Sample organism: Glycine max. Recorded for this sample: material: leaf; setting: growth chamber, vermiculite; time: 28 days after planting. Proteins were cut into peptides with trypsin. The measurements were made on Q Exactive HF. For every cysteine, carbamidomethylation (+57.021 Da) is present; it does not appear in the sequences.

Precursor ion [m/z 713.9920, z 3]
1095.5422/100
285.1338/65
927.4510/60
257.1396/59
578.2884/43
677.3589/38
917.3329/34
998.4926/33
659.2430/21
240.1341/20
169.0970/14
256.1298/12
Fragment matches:
  169.0970 internal-PA
  256.1298 internal-PAS
  257.1396 a2
  285.1338 b2
  578.2884 y5
  659.2430 b6
  677.3589 y6
  917.3329 b8
  927.4510 y8
  998.4926 y9
  1095.5422 y10
Possible sequences:
1) HFDGSDEEKPASYVSTNTR	0.90
Chemical formula: C90H134N26O35 | Mass error: +1.7 ppm | Backbone bonds with an ion: 8 of 18 | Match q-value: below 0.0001 | Species: Glycine max